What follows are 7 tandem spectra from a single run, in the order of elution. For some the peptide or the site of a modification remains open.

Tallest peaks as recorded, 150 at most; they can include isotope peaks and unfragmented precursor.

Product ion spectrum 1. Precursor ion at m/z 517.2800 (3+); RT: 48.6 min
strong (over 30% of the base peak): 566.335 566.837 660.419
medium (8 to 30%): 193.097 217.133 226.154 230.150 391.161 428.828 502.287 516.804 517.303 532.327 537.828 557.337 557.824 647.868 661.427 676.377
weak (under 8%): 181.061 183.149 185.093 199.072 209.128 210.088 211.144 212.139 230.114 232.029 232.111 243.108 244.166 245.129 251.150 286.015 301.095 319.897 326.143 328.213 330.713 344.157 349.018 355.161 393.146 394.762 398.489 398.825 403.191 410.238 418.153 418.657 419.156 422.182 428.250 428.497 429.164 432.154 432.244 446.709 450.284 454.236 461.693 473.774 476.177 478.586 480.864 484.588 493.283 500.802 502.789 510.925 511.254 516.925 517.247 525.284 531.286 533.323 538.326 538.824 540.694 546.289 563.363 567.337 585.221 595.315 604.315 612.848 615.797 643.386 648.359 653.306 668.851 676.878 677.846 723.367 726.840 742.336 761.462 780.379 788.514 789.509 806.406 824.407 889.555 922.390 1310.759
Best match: [-17.0265]-QSGYGGQTKPIFRK
Chance of being right: 0.99
Not ruled out: n/a
What each peak is: 566.335 y(10)++, 660.419 y(5)+, 566.837 y(10)++ isotope, 537.828 y(9)++, 391.161 a(4)+, 676.377 y(12)++, 661.427 y(5)+ isotope, 217.133 y(3)-NH3++, 226.154 internal KP, 647.868 y(11)++, 557.824 y(10)-NH3++, 230.150 internal TK, 344.157 internal GGQT, 330.713 y(5)++, 889.555 y(7)+, 500.802 y(8)-NH3++, 567.337 y(10)++ 2nd isotope, 563.363 y(4)+, 538.326 y(9)++ isotope, 419.156 b(4)+, 788.514 y(6)+, 243.108 internal GGQ, 181.061 b(2)-H2O+, 199.072 b(2)+, 212.139 internal TK-H2O, 676.878 y(12)++ isotope, 538.824 y(9)++ 2nd isotope, 450.284 y(3)+, 394.762 y(6)++, 643.386 y(5)-NH3+, 183.149 internal PI-CO, 615.797 b(12)-NH3++, 476.177 b(5)+, 230.114 internal QT, 211.144 internal PI

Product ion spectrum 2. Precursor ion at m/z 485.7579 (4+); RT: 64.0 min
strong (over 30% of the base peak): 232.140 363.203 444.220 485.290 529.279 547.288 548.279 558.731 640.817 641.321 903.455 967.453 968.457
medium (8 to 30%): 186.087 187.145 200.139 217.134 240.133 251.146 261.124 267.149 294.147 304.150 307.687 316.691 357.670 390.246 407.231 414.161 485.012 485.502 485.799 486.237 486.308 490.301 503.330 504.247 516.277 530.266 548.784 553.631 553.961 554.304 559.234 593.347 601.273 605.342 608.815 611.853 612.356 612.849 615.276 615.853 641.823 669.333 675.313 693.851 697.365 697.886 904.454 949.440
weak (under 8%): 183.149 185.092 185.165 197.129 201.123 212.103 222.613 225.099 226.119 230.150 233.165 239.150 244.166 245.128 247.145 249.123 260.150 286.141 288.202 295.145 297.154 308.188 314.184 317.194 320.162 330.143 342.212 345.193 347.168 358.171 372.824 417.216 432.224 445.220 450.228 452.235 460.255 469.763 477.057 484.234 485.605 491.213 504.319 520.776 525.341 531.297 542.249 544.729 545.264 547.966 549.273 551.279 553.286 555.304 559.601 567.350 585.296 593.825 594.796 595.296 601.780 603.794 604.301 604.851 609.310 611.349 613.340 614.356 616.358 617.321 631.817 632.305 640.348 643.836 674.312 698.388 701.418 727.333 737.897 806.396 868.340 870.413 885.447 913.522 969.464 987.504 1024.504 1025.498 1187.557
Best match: AKYPSLGQKPGGSDFLM[+15.9949]K
Chance of being right: 0.99
Not ruled out: n/a
What each peak is: 967.453 y(9)+, 640.817 y(12)++, 903.455 y(9)-CH4SO+, 968.457 y(9)+ isotope, 547.288 b(5)+, 641.321 y(12)++ isotope, 548.279 y(10)++, 363.203 b(3)+, 529.279 b(5)-H2O+, 200.139 b(2)+, 407.231 y(3)+, 554.304 y(4)+, 608.815 y(12)-CH4SO++, 294.147 y(2)+, 904.454 y(9)-CH4SO+ isotope, 530.266 b(5)-NH3+, 548.784 y(10)++ isotope, 490.301 y(4)-CH4SO+, 641.823 y(12)++ 2nd isotope, 669.333 y(5)+, 516.277 y(10)-CH4SO++, 693.851 b(14)++, 697.365 y(13)++, 949.440 y(9)-H2O+, 414.161 internal PGGSD, 969.464 y(9)+ 2nd isotope, 345.193 b(3)-H2O+, 230.150 y(2)-CH4SO+, 603.794 y(11)-NH3++, 870.413 y(8)+, 632.305 y(12)-NH3++, 212.103 internal PGG, 604.301 y(11)-NH3++ isotope, 555.304 y(4)+ isotope, 314.184 internal GQK, 460.255 b(4)+, 611.349 internal PSLGQK, 631.817 y(12)-H2O++

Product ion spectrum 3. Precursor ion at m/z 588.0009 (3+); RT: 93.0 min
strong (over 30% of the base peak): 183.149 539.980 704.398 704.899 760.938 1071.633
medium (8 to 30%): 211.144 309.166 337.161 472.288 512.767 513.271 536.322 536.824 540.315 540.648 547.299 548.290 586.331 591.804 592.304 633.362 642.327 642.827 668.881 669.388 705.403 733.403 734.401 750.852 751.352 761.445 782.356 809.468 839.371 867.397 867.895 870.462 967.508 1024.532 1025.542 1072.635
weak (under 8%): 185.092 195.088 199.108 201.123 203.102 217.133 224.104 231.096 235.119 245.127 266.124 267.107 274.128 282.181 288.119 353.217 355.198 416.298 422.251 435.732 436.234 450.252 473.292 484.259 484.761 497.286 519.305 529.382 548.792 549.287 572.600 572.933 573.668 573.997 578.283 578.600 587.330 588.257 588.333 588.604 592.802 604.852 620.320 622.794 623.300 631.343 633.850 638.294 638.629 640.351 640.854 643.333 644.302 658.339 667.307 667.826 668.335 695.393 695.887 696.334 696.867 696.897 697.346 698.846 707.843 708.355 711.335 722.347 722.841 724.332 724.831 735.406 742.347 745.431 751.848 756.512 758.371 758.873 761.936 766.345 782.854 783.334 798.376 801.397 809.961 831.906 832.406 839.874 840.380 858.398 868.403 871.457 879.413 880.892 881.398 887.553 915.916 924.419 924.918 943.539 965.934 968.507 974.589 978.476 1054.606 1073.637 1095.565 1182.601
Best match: [+43.0058]-TPIAAGHPSMNLLLRK
Chance of being right: 0.99
Not ruled out: n/a
What each peak is: 704.398 y(13)++, 539.980 y(15)+++, 1071.633 y(9)+, 704.899 y(13)++ isotope, 760.938 y(14)++, 536.322 y(9)++, 668.881 y(12)++, 540.315 y(15)+++ isotope, 1072.635 y(9)+ isotope, 809.468 y(15)++, 633.362 y(11)++, 705.403 y(13)++ 2nd isotope, 337.161 internal AAGH, 761.445 y(14)++ isotope, 540.648 y(15)+++ 2nd isotope, 669.388 y(12)++ isotope, 547.299 internal PIAAGH, 536.824 y(9)++ isotope, 529.382 y(4)+, 974.589 y(8)+, 604.852 y(10)++, 224.104 b(2)-H2O+, 756.512 y(6)+, 282.181 internal PIA, 695.887 y(13)-NH3++, 695.393 y(13)-H2O++, 887.553 y(7)+, 266.124 internal AGH, 355.198 b(3)+, 1054.606 y(9)-NH3+, 1073.637 y(9)+ 2nd isotope, 416.298 y(3)+, 353.217 internal PIAA

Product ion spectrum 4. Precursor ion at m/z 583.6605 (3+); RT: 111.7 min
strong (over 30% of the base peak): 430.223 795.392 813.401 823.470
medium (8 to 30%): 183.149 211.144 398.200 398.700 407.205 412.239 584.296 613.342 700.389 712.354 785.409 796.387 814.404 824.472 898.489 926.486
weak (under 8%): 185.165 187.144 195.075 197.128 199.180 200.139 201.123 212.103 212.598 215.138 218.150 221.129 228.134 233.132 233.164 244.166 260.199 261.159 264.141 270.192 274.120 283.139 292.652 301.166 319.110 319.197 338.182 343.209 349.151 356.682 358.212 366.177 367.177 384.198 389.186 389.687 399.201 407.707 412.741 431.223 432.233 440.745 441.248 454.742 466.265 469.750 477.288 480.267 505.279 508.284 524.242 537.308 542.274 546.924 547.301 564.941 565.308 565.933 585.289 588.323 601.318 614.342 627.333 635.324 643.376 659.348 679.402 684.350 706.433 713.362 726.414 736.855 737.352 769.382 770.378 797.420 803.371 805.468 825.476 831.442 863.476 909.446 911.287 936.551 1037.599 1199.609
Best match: RLC[+57.0215]PGQTLPLFFTAK
Chance of being right: 0.99
Not ruled out: n/a
What each peak is: 823.470 y(7)+, 813.401 b(7)+, 430.223 b(3)+, 795.392 b(7)-H2O+, 824.472 y(7)+ isotope, 398.200 b(7)-H2O++, 712.354 b(6)+, 926.486 b(8)+, 412.239 y(7)++, 398.700 b(7)-H2O++ isotope, 183.149 internal LP-CO, 814.404 b(7)+ isotope, 407.205 b(7)++, 898.489 a(8)+, 785.409 a(7)+, 211.144 internal LP, 466.265 y(4)+, 358.212 internal PLF, 187.144 internal TL-CO, 1037.599 y(9)+, 407.707 b(7)++ isotope, 713.362 b(6)+ isotope, 726.414 y(6)+, 283.139 internal PGQ, 356.682 b(6)++, 412.741 y(7)++ isotope, 319.197 y(3)+, 805.468 y(7)-H2O+, 936.551 y(8)+, 454.742 b(8)-H2O++, 292.652 b(5)++, 218.150 y(2)+, 431.223 b(3)+ isotope, 200.139 y(2)-H2O+, 270.192 b(2)+, 197.128 internal TL-H2O, 825.476 y(7)+ 2nd isotope, 505.279 internal PLFF, 264.141 b(4)++, 399.201 b(7)-H2O++ 2nd isotope, 233.164 internal LF-CO, 274.120 internal LC[+57.0215], 201.123 y(2)-NH3+, 261.159 internal LF, 215.138 internal TL

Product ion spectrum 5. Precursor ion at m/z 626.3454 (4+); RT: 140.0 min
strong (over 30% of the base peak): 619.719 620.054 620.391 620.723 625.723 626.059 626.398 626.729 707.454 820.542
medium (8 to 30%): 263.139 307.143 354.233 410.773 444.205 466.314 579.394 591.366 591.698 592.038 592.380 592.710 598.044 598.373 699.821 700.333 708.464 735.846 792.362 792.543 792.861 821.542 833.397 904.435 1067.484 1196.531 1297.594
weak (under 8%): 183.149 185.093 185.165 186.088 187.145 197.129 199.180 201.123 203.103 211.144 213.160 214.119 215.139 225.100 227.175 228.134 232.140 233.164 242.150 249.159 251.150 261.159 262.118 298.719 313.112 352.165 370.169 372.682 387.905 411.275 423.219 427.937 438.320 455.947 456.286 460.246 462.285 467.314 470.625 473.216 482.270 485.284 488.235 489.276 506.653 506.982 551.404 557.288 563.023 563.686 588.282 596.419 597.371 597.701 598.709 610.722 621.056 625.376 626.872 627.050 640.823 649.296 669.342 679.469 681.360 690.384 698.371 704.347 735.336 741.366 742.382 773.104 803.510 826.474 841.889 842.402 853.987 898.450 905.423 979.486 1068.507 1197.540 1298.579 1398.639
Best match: RPLVLQLVTSKAEYAEFLHC[+57.0215]K
Chance of being right: 0.99
Not ruled out: n/a
What each peak is: 707.454 b(6)+, 820.542 b(7)+, 466.314 b(4)+, 904.435 y(7)+, 579.394 b(5)+, 1067.484 y(8)+, 354.233 b(6)++, 444.205 y(3)+, 307.143 y(2)+, 792.543 a(7)+, 1196.531 y(9)+, 821.542 b(7)+ isotope, 833.397 y(6)+, 410.773 b(7)++, 1197.540 y(9)+ isotope, 826.474 b(15)-H2O++, 704.347 y(5)+, 438.320 a(4)+, 803.510 b(7)-NH3+, 551.404 a(5)+, 898.450 y(15)++, 557.288 y(4)+, 467.314 b(4)+ isotope, 411.275 b(7)++ isotope

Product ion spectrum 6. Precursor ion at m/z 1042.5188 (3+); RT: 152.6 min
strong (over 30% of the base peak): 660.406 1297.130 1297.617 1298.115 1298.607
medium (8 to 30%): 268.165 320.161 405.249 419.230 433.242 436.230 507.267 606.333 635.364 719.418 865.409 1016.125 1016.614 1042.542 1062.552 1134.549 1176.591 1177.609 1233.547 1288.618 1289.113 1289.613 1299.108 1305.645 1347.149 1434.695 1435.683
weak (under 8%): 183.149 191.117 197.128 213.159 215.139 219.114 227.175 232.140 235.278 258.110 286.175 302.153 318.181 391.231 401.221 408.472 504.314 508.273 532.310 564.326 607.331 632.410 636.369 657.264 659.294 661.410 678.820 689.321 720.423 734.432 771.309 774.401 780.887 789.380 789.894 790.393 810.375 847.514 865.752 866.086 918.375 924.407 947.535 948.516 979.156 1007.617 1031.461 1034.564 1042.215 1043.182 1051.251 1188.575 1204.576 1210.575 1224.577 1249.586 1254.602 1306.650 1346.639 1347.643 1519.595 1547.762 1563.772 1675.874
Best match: ITAFVPNDGC[+57.0215]LNFIEEN[+0.9840]DEVLVAGFGRK
Chance of being right: 0.55
Not ruled out: ITAFVPNDGC[+57.0215]LN[+0.9840]FIEENDEVLVAGFGRK - 0.35
What each peak is (best match): 1298.115 y(23)++ isotope, 1297.617 y(23)++, 1298.607 y(23)++ 2nd isotope, 320.161 internal TAF, 419.230 internal TAFV, 1289.613 y(23)-H2O++ 2nd isotope, 268.165 b(3)-H2O+, 405.249 a(4)+, 433.242 b(4)+, 635.364 y(6)+, 1288.618 y(23)-H2O++, 1134.549 y(20)++, 1347.149 y(24)++, 1289.113 y(23)-H2O++ isotope, 1299.108 y(23)++ 3rd isotope, 197.128 b(2)-H2O+, 564.326 y(5)+, 1347.643 y(24)++ isotope, 1563.772 y(14)+, 734.432 y(7)+, 286.175 b(3)+, 847.514 y(8)+, 636.369 y(6)+ isotope, 504.314 a(5)+, 1188.575 b(11)+, 215.139 b(2)+, 657.264 internal PNDGC[+57.0215]L, 318.181 y(6)++, 532.310 b(5)+

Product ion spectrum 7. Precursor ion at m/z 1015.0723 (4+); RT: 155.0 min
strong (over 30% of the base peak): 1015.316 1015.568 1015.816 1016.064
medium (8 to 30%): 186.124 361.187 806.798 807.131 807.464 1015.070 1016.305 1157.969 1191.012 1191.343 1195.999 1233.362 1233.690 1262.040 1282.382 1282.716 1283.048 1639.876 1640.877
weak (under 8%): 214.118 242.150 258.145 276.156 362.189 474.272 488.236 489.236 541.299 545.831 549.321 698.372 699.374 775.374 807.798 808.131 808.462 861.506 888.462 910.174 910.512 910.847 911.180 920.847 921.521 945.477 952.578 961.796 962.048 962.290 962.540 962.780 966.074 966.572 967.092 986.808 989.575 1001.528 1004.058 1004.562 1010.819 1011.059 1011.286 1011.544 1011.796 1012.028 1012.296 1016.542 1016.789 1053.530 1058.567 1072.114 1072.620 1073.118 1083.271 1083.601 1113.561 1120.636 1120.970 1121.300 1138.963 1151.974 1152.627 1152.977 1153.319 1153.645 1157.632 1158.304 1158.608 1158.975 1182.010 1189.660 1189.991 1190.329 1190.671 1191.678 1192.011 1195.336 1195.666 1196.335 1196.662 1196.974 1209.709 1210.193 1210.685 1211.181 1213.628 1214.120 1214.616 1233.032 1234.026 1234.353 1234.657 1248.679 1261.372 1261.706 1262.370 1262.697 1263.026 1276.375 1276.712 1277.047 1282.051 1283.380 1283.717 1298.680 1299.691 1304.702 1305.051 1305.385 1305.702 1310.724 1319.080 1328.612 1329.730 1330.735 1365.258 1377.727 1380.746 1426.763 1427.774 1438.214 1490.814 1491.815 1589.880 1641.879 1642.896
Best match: NVFIIGATNRPDIIDPAILRPGRLDQ[+0.9840]LIYIPLPDEK
Chance of being right: 0.85
Not ruled out: n/a
What each peak is: 1015.568 parent++++ 2nd isotope, 1015.816 parent++++ 3rd isotope, 1015.316 parent++++ isotope, 1015.070 parent++++, 807.131 y(21)+++ isotope, 1282.716 y(34)+++ 2nd isotope, 1282.382 y(34)+++ isotope, 807.464 y(21)+++ 2nd isotope, 806.798 y(21)+++, 1191.343 b(32)+++ 2nd isotope, 1262.040 b(34)+++ 2nd isotope, 1283.048 y(34)+++ 3rd isotope, 1195.999 y(32)+++ 2nd isotope, 1639.876 b(15)+, 1640.877 b(15)+ isotope, 1191.012 b(32)+++ isotope, 361.187 b(3)+, 1233.362 y(33)+++ isotope, 1157.969 y(31)+++ isotope, 186.124 a(2)+, 1233.690 y(33)+++ 2nd isotope, 1158.304 y(31)+++ 2nd isotope, 1195.666 y(32)+++ isotope, 807.798 y(21)+++ 3rd isotope, 214.118 b(2)+, 488.236 y(4)+, 1261.706 b(34)+++ isotope, 1282.051 y(34)+++, 1196.335 y(32)+++ 3rd isotope, 1234.026 y(33)+++ 3rd isotope, 1209.709 y(21)++, 1190.671 b(32)+++, 1262.370 b(34)+++ 3rd isotope, 1191.678 b(32)+++ 3rd isotope, 276.156 y(2)+, 1641.879 b(15)+ 2nd isotope, 1195.336 y(32)+++, 1261.372 b(34)+++, 474.272 b(4)+, 962.048 y(34)++++ isotope, 1121.300 b(30)+++ 2nd isotope, 698.372 y(6)+, 258.145 y(2)-H2O+, 1120.970 b(30)+++ isotope, 1157.632 y(31)+++, 910.847 b(25)+++ 2nd isotope, 1233.032 y(33)+++, 1427.774 y(12)-H2O+ isotope, 910.512 b(25)+++ isotope, 961.796 y(34)++++, 1426.763 y(12)-H2O+, 910.174 b(25)+++, 1329.730 y(11)+, 1153.645 b(31)+++ 2nd isotope, 489.236 y(4)+ isotope, 362.189 b(3)+ isotope, 242.150 internal IGA, 1152.977 b(31)+++, 1004.562 y(17)-NH3++ isotope, 1153.319 b(31)+++ isotope, 1004.058 y(17)-NH3++, 1010.819 parent-NH3++++, 1120.636 b(30)+++, 699.374 y(6)+ isotope, 911.180 b(25)+++ 3rd isotope, 1642.896 b(15)+ 3rd isotope, 1330.735 y(11)+ isotope, 1298.680 b(12)+

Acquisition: Material from Homo sapiens was analysed. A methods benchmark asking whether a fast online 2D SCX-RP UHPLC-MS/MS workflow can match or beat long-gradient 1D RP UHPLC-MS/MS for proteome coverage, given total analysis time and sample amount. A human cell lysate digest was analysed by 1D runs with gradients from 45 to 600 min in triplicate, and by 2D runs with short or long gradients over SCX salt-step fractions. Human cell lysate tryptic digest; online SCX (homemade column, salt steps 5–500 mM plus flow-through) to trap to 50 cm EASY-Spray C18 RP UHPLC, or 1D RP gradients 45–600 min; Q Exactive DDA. Recorded for this sample: run type: fraction series; material: cell lysate tryptic digest; method: 2D SCX-RP UHPLC-MS/MS, long gradients; fraction: SCX 500 mM salt step. Proteins were cut into peptides with trypsin. Fragmentation by HCD.